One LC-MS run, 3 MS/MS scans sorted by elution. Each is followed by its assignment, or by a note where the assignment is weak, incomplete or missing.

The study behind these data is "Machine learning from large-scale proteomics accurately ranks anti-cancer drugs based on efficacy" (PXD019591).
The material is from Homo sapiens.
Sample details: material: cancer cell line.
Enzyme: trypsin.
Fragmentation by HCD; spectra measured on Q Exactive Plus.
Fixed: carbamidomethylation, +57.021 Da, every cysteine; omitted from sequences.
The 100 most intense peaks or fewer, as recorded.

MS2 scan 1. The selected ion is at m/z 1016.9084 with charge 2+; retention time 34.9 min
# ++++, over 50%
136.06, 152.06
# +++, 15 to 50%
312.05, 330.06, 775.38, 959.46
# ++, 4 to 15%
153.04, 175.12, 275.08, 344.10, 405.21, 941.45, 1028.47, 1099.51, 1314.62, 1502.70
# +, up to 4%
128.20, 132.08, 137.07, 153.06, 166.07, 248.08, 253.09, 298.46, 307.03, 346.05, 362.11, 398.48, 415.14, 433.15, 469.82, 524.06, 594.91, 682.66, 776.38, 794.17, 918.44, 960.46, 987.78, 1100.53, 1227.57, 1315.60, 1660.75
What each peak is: 175.12: y1 | 405.21: y3 | 775.38: y6 | 959.46: y8 | 275.08: b2 | 362.11: b3 | 433.15: b4 | 941.45: y8-H2O | 1227.57: y11-H3PO4 | 1314.62: y12-H3PO4 | 1502.70: y14-H3PO4 | 1660.75: y16-H3PO4 | 344.10: b3-H2O | 415.14: b4-H2O | 776.38: y6 isotope | 960.46: y8 isotope
Proposed peptide: NCSASTSQAS[Phospho]PSPCITER
How sure: probable
Measured neutral mass: 2031.802 Da
Order not fixed by the main ion series: N1-C2, S5-S10, P11-S12, P13-I15, T16-E17

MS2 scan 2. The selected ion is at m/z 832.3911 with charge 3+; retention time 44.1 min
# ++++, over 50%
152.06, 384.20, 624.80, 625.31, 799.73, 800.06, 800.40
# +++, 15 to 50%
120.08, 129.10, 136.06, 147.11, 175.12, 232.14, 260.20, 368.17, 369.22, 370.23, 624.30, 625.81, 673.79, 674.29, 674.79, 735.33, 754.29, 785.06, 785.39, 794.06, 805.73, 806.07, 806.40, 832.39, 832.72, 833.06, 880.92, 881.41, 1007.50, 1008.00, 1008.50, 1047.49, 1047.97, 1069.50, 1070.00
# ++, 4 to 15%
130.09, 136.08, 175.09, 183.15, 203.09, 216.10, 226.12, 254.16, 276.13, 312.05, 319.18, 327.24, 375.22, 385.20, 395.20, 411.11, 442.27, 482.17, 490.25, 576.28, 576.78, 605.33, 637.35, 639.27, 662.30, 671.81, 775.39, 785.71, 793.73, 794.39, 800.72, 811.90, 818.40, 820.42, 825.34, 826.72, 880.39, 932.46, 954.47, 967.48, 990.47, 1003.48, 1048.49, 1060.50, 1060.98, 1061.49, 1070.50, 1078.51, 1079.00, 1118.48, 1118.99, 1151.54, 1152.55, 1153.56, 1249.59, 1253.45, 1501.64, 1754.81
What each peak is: 147.11: y1 | 260.20: y2 | 375.22: y3 | 490.25: y4 | 662.30: y6 | 775.39: y7 | 990.47: y9 | 880.92: y17^2 | 1007.50: y19^2 | 482.17: b4 | 735.33: b6 | 368.17: b6^2 | 671.81: b13^2 | 1003.48: b19^2 | 1060.98: b20^2 | 1118.48: b21^2 | 129.10: y1-H2O | 130.09: y1-NH3 | 384.20: b4-H3PO4 | 637.35: b6-H3PO4 | 319.18: b6-H3PO4^2 | 811.90: b16-H3PO4^2 | 954.47: b19-H3PO4^2 | 1069.50: b21-H3PO4^2 | 799.73: precursor-H3PO4^3 | 826.72: precursor-NH3^3 | 832.39: precursor^3 | 136.08: imm(Y) | 385.20: b4-H3PO4 isotope | 800.06: precursor-H3PO4^3 isotope | 800.40: precursor-H3PO4^3 2nd isotope | 800.72: precursor-H3PO4^3 3rd isotope | 832.72: precursor^3 isotope | 833.06: precursor^3 2nd isotope | 1008.00: y19^2 isotope | 1008.50: y19^2 2nd isotope | 1061.49: b20^2 isotope | 1070.00: b21-H3PO4^2 isotope | 1070.50: b21-H3PO4^2 2nd isotope
Proposed peptide: RGTS[Phospho]PRPPEGGLGYSQLGDDDLK
How sure: probable
Measured neutral mass: 2494.151 Da
Order not fixed by the main ion series: R1-S4, P5-R6, P7-G13, S15-Q16, G18-D19

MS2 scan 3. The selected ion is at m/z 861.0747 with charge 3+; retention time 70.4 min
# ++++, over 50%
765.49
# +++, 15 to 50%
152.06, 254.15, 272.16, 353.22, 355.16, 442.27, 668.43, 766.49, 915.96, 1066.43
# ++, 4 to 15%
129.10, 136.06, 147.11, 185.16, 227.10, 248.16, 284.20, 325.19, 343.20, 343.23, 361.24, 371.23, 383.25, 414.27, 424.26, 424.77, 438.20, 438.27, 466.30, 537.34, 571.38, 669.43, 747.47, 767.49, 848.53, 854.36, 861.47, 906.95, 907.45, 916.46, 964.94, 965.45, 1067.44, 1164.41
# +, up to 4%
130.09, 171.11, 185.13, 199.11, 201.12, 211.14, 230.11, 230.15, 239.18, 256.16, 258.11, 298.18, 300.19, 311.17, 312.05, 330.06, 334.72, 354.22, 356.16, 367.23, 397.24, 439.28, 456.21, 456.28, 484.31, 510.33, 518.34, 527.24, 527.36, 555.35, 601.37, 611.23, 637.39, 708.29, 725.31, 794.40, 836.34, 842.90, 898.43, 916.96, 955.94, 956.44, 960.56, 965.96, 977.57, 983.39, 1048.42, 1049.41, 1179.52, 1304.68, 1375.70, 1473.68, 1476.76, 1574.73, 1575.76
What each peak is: 147.11: y1 | 248.16: y2 | 361.24: y3 | 571.38: y5 | 668.43: y6 | 334.72: y6^2 | 765.49: y7 | 383.25: y7^2 | 272.16: b3 | 371.23: b4 | 442.27: b5 | 555.35: b6 | 129.10: y1-H2O | 130.09: y1-NH3 | 230.15: y2-H2O | 343.23: y3-H2O | 747.47: y7-H2O | 848.53: y8-H3PO4 | 424.77: y8-H3PO4^2 | 977.57: y9-H3PO4 | 1473.68: y13-H3PO4 | 1574.73: y14-H3PO4 | 964.94: y17-H3PO4^2 | 254.15: b3-H2O | 353.22: b4-H2O | 424.26: b5-H2O | 537.34: b6-H2O | 414.27: a5 | 527.36: a6 | 171.11: internal-VA | 185.13: internal-AL | 199.11: internal-PE-CO | 201.12: internal-SL | 211.14: internal-LP | 227.10: internal-PE | 230.11: internal-QT | 258.11: internal-EQ | 284.20: internal-LVA | 300.19: internal-SLV | 355.16: internal-PEQ | 456.21: internal-PEQT | 518.34: internal-PPPLL | 527.24: internal-PEQTA | 354.22: b4-H2O isotope | 356.16: internal-PEQ isotope | 669.43: y6 isotope | 766.49: y7 isotope | 767.49: y7 2nd isotope | 965.45: y17-H3PO4^2 isotope | 965.96: y17-H3PO4^2 2nd isotope
Proposed peptide: ASLVALPEQTAS[Phospho]EEET[Phospho]PPPLLTK
How sure: favoured
Other contenders: ASLVALPEQT[Phospho]ASEEET[Phospho]PPPLLTK, outside chance
Measured neutral mass: 2580.202 Da